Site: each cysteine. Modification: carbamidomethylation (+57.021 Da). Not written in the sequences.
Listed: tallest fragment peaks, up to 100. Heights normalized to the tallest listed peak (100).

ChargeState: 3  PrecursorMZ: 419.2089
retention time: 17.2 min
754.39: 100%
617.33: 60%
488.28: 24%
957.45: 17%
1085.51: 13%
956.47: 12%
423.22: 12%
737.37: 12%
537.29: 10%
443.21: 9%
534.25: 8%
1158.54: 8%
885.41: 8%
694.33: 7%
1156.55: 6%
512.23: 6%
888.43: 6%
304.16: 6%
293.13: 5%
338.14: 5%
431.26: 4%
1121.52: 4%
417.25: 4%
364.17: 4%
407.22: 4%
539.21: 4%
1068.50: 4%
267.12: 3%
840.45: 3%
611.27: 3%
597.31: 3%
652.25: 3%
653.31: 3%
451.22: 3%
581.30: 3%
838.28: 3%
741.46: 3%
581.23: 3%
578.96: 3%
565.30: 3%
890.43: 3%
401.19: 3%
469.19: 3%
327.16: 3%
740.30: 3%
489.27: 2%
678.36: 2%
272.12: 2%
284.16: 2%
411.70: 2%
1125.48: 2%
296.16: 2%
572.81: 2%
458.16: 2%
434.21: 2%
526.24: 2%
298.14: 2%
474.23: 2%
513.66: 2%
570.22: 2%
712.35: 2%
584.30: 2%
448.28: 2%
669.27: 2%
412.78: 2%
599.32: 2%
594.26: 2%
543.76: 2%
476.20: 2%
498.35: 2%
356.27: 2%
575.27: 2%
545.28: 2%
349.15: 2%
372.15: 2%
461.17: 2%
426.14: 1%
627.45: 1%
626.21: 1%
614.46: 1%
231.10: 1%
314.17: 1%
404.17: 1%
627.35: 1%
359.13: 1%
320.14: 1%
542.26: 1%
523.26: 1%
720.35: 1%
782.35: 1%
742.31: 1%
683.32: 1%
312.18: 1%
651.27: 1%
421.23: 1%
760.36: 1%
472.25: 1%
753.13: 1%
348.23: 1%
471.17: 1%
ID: VAEAMHEAIER
Confidence: 0.99
Elemental formula: C52H86N16O18S; Mass error: +1.7 ppm; Share of listed intensity explained: 55%; Bonds covered: 9 of 10; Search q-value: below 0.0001; Source protein: Pyruvate dehydrogenase E1 component subunit alpha (pdhA, A0A1M5GET3); Neutral mass: 1254.605 Da; Residues whose order the peaks leave open: E10-R11
Peak assignments:
ion	m/z
internal AEA	272.12
internal EAI-H2O	296.16
y(2)	304.16
internal EAI	314.17
y(3)	417.25
y(7)-H2O(2+)	434.21
y(7)(2+)	443.21
internal EAMH	469.19
y(4)	488.28
y(9)-H2O(2+)	534.25
y(5)-H2O	599.32
y(5)	617.33
y(6)-NH3	737.37
y(6)	754.39
y(7)	885.41
y(8)	956.47
y(9)-NH3	1068.50
y(9)	1085.51
y(10)	1156.55

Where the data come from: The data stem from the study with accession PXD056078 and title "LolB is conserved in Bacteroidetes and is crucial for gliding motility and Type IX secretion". The sample under study is from Flavobacterium johnsoniae. The peptides come from proteins digested with trypsin. Run on timsTOF Pro.